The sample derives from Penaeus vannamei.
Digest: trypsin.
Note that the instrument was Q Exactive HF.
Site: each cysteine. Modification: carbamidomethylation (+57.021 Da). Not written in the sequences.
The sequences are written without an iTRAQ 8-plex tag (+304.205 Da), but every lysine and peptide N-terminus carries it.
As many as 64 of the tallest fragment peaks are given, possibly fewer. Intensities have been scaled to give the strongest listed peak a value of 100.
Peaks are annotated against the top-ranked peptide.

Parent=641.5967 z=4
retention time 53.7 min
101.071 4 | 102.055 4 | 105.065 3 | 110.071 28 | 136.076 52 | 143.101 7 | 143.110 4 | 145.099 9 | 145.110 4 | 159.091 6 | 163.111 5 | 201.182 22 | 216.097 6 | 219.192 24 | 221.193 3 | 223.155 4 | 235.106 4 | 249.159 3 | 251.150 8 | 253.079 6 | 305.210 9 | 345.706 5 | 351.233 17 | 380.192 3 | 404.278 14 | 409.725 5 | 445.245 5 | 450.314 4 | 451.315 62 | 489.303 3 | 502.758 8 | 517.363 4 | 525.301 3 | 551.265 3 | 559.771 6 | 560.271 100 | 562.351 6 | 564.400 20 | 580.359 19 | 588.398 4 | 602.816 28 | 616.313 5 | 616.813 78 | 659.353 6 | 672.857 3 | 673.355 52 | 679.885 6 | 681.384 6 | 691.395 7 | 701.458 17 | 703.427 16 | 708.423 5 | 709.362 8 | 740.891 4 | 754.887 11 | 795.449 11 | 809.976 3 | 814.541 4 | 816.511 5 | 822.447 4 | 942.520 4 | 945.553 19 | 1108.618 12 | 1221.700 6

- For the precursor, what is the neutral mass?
  2562.358 Da; that is (m/z − 1.00728) times 4.

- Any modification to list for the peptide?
  No, none.

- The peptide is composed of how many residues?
  A total of 17 residues.

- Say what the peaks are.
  [(101.071, "imm(Q)"), (102.055, "imm(E)"), (110.071, "imm(H)"), (136.076, "imm(Y)"), (216.097, "int SQ"), (235.106, "int FS"), (305.210, "intact tag"), (345.706, "y3-H2O(2+)"), (409.725, "b5(2+)"), (445.245, "b6(2+)"), (451.315, "y1"), (502.758, "b7(2+)"), (525.301, "b2"), (551.265, "b8-H2O(2+)"), (560.271, "b8(2+)"), (562.351, "y2-H2O"), (580.359, "y2"), (616.813, "b9(2+)"), (673.355, "b10(2+)"), (681.384, "b4"), (691.395, "y3-NH3"), (708.423, "y3"), (754.887, "b11(2+)"), (795.449, "y4"), (942.520, "y5")]

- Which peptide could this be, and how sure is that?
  {"GYVGHADDILYLFSQEK": "99%"}

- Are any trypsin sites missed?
  None present.

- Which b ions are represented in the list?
  b2, b4, b5, b6, b7, b8, b9, b10 and b11.